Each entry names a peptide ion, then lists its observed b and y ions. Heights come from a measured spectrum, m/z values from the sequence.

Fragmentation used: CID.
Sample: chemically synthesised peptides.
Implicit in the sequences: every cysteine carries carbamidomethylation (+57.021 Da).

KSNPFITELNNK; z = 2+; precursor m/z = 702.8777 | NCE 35
216.13 30 b_2
261.16 90 y_2
330.18 120 b_3
344.19 20 b_6^2+
359.69 50 y_6^2+
375.20 160 y_3
427.23 20 b_4
459.24 20 b_8^2+
488.28 360 y_4
489.77 20 y_8^2+
515.78 10 b_9^2+
538.29 250 y_9^2+
572.80 80 b_10^2+
574.30 80 b_5
595.31 60 y_10^2+
617.33 200 y_5
629.82 40 b_11^2+
638.83 30 y_11^2+
687.38 519 b_6
718.37 729 y_6
788.43 110 b_7
831.46 310 y_7
917.47 280 b_8
978.53 140 y_8
1030.56 190 b_9
1075.58 999 y_9
1144.60 170 b_10
1189.62 250 y_10
1258.64 160 b_11
1276.65 629 y_11

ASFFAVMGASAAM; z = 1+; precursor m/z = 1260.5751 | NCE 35
524.25 11 b_5
623.32 32 b_6
638.26 63 y_7
737.33 32 y_8
754.36 74 b_7
808.37 21 y_9
811.38 126 b_8
882.42 463 b_9
969.45 179 b_10
1040.49 326 b_11
1111.52 999 b_12

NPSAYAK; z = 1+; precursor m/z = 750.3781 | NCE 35
212.10 10 b_2
218.15 31 y_2
299.14 104 b_3
370.17 270 b_4
381.21 572 y_3
452.25 552 y_4
533.24 552 b_5
539.28 687 y_5
604.27 999 b_6
636.34 500 y_6

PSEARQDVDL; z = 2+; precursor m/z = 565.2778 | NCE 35
185.09 20 b_2
247.13 80 y_2
314.13 20 b_3
335.17 10 b_6^2+
346.20 20 y_3
385.17 10 b_4
392.68 240 b_7^2+
442.22 170 b_8^2+
499.73 999 b_9^2+
516.75 10 y_9^2+
541.27 50 b_5
669.33 30 b_6
745.38 30 y_6
784.36 120 b_7
816.42 60 y_7
883.43 170 b_8
945.46 60 y_8
998.45 30 b_9
1032.50 60 y_9

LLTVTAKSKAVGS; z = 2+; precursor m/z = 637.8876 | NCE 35
227.18 130 b_2
262.14 30 y_3
328.22 150 b_3
333.18 20 y_4
364.24 20 b_7^2+
424.75 140 y_9^2+
427.29 40 b_4
461.27 80 y_5
471.80 20 b_9^2+
474.28 140 y_10^2+
507.32 120 b_10^2+
524.80 999 y_11^2+
528.34 90 b_5
548.30 609 y_6
556.86 200 b_11^2+
581.35 320 y_12^2+
585.37 350 b_12^2+
599.38 70 b_6
676.40 260 y_7
727.47 40 b_7
747.44 330 y_8
814.50 70 b_8
848.48 719 y_9
942.60 120 b_9
947.55 160 y_10
1013.64 130 b_10
1048.60 280 y_11
1112.70 40 b_11

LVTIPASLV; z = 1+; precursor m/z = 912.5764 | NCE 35
318.20 20 y_3
427.29 30 b_4
486.29 969 y_5
595.38 50 b_6
599.38 130 y_6
682.41 190 b_7
700.42 80 y_7
795.50 999 b_8
799.49 140 y_8

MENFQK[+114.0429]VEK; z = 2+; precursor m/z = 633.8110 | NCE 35
261.09 350 b_2
276.16 190 y_2
373.21 30 y_5^2+
375.22 529 y_3
446.75 110 y_6^2+
503.77 779 y_7^2+
522.20 180 b_4
560.76 40 b_8^2+
568.29 210 y_8^2+
617.36 669 y_4
650.26 80 b_5
745.42 629 y_5
892.49 719 y_6
991.47 250 b_7
1006.53 999 y_7
1120.51 350 b_8
1135.57 110 y_8

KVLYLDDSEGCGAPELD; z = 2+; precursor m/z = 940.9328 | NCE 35
341.25 30 b_3
473.22 500 y_4
504.32 30 b_4
544.26 30 y_5
601.28 30 y_6
617.40 60 b_5
704.82 30 b_13^2+
732.43 50 b_6
753.35 10 b_14^2+
761.31 50 y_7
818.33 310 y_8
847.46 50 b_7
874.41 340 b_16^2+
1034.41 30 y_10
1063.53 110 b_9
1120.55 40 b_10
1149.44 30 y_11
1264.46 50 y_12
1280.58 120 b_11
1337.60 40 b_12
1377.55 40 y_13
1408.64 999 b_13
1540.61 50 y_14
1634.74 20 b_15
1653.69 20 y_15

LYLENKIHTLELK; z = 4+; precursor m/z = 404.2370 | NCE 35
260.20 80 y_2
277.15 120 b_2
302.19 10 y_5^2+
365.89 30 y_9^3+
370.72 20 y_6^2+
371.54 10 b_9^3+
381.21 10 b_6^2+
390.24 270 b_3
427.26 20 y_7^2+
446.60 999 y_11^3+
452.25 20 b_11^3+
491.31 10 y_8^2+
500.95 529 y_12^3+
506.28 10 b_8^2+
519.28 40 b_4
548.33 60 y_9^2+
603.37 40 y_5
613.35 110 b_10^2+

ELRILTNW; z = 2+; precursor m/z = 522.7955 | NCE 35
205.10 845 y_1
243.13 51 b_2
319.14 282 y_2
399.24 128 b_3
420.19 640 y_3
458.27 77 y_7^2+
512.32 51 b_4
625.40 410 b_5
646.36 102 y_5
726.45 333 b_6
802.46 128 y_6
840.49 999 b_7

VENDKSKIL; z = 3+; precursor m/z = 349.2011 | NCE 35
132.10 50 y_1
229.12 90 b_2
230.66 20 y_4^2+
245.19 30 y_2
293.65 30 b_5^2+
294.71 40 y_5^2+
337.16 50 b_6^2+
343.16 220 b_3
401.21 30 b_7^2+
409.24 370 y_7^2+
457.75 70 b_8^2+
458.19 50 b_4
460.31 60 y_4
473.76 999 y_8^2+